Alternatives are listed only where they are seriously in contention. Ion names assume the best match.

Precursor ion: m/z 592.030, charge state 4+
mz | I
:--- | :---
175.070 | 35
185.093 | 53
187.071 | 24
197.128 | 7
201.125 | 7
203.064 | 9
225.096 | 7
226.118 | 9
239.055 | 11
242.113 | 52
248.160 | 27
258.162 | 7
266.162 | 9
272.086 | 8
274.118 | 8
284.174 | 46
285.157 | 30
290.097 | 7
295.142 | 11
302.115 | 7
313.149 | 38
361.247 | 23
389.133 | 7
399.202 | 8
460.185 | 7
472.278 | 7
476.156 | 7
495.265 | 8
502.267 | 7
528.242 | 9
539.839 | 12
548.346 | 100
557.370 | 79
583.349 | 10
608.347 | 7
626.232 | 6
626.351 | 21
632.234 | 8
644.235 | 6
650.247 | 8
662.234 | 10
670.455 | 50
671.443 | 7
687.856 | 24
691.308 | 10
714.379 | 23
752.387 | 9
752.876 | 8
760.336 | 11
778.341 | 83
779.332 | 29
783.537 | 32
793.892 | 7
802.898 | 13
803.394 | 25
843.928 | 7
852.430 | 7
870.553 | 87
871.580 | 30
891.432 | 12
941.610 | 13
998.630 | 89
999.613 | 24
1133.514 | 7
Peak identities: 284.174 -> y(2) +HK; 399.202 -> y(3) +D; 528.242 -> y(4) +E; 691.308 -> y(5) +Y; 778.341 -> y(6) +S; 891.432 -> y(7) +I; 1133.514 -> y(9) +NQ; 687.856 -> y(11)^2+ +KL; 752.387 -> y(12)^2+ +E; 802.898 -> y(13)^2+ +T; 852.430 -> y(14)^2+ +V; 175.070 -> b(2) +SS; 290.097 -> b(3) +D; 476.156 -> b(5) +AD; 662.234 -> b(6) +W; 266.162 -> y(2)-H2O; 760.336 -> y(6)-H2O; 793.892 -> y(13)-H2O^2+; 843.928 -> y(14)-NH3^2+; 272.086 -> b(3)-H2O; 644.235 -> b(6)-H2O; 389.133 -> internal SDAD; 472.278 -> internal TEKL; 803.394 -> y(13)^2+ 13C
Leading candidate: SSDADWVTEKLNQISYEDHK (99%)
Modified residues: none
Theoretical neutral mass: 2364.0870 Da
Matched intensity: 27%
Backbone bonds with an ion: 14 of 19
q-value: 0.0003
Order not shown by the fragments: A4-D5, K10-L11, N12-Q13, H19-K20
Probably mixed in: SPGASLLPVLTK, 2+, precursor 591.86. Ions: 185.093 -> b(2); 242.113 -> b(3); 248.160 -> y(2); 313.149 -> b(4); 361.247 -> y(3); 557.370 -> y(5); 626.351 -> b(7); 670.455 -> y(6); 783.537 -> y(7); 941.610 -> y(9); 998.630 -> y(10)

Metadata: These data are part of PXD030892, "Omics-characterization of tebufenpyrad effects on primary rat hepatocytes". Source organism: Rattus norvegicus. Conditions of this sample: treatment: vehicle (DMSO); dose: 0 µM (1% DMSO); time: 24 h. The proteins were cleaved with trypsin. MS/MS acquired on Q Exactive.